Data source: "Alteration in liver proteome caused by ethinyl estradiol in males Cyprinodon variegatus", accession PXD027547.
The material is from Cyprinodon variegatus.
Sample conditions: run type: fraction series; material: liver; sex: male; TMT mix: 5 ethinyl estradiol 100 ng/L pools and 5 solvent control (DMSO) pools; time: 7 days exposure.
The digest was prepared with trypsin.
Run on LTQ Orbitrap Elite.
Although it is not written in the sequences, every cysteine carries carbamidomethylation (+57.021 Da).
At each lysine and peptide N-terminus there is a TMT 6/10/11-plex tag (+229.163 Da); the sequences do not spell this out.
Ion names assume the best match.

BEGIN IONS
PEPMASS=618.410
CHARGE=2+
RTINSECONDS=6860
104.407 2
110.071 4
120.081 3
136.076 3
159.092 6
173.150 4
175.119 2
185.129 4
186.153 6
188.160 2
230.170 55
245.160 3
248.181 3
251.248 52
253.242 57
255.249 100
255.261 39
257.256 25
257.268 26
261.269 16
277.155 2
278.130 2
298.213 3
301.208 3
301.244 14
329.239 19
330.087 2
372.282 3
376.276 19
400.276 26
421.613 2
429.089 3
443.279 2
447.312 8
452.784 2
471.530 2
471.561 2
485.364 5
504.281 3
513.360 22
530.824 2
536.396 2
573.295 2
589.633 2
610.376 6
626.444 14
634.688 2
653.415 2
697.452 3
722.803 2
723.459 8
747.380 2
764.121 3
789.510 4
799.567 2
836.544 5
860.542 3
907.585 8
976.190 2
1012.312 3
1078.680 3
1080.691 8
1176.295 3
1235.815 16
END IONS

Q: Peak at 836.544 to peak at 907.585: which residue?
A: The spacing of 71.041 matches alanine (A), whose residue mass is 71.037.

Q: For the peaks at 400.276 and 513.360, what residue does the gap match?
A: With a residue mass of 113.084, leucine or isoleucine (L/I) matches the gap of 113.084.

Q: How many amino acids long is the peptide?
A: It has 7 residues.

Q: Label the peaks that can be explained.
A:
- 136.08: immonium Y
- 230.17: intact tag
- 298.21: int. AIL
- 301.24: a1
- 329.24: b1
- 372.28: a2
- 376.28: y1
- 400.28: b2
- 447.31: y2
- 485.36: a3
- 513.36: b3
- 610.38: y3
- 626.44: b4
- 723.46: y4
- 789.51: b5
- 836.54: y5
- 860.54: b6
- 907.59: y6
- 1235.82: precursor

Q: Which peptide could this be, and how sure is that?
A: VAILYAK
Estimated probability: 0.99